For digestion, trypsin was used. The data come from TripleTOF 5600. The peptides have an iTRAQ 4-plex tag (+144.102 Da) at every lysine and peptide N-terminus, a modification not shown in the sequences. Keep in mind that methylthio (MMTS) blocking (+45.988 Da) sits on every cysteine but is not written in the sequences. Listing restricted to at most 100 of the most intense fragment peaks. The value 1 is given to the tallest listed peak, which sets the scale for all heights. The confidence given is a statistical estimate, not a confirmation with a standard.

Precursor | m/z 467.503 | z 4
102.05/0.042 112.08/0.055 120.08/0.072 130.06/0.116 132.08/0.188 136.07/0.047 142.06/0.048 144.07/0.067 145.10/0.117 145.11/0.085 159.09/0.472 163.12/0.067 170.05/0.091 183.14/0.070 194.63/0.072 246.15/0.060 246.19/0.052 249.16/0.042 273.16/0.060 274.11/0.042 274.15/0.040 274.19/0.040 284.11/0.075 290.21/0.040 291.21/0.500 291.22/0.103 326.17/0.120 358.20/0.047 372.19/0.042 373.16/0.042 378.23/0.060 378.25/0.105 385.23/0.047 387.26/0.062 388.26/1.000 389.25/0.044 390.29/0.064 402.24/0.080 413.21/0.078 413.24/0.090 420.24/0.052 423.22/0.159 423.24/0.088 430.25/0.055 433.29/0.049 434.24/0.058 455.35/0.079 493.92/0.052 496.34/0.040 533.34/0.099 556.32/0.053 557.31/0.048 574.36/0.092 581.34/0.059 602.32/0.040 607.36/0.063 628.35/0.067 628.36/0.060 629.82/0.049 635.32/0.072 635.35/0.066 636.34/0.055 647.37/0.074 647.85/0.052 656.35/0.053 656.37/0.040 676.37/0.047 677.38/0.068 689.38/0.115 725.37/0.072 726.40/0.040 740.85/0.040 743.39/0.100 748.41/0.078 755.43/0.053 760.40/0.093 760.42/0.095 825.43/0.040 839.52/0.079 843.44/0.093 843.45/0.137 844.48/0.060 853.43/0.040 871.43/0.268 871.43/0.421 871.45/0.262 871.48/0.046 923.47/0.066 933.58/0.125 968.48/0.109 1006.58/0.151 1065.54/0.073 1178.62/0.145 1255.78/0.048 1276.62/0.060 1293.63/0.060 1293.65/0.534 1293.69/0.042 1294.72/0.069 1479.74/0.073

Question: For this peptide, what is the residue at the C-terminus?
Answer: Lysine, written K.

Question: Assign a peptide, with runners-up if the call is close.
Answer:
1. ERPESQPPLDWPK (firm)

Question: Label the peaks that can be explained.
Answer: 194.63 is y2 2+; 274.15 is b1; 291.21 is y1; 326.17 is int PLD; 372.19 is b5 2+; 388.26 is y2; 430.25 is b2; 557.31 is y3-NH3; 574.36 is y3; 628.35 is a4; 656.35 is b4; 689.38 is y4; 725.37 is b5-H2O; 743.39 is b5; 843.44 is a6; 853.43 is b6-H2O; 871.43 is b6; 968.48 is b7; 1065.54 is b8; 1178.62 is b9; 1276.62 is b10-NH3; 1293.65 is b10; 1479.74 is b11

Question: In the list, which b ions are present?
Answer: b1, b2, b4, b5, b6, b7, b8, b9, b10 and b11.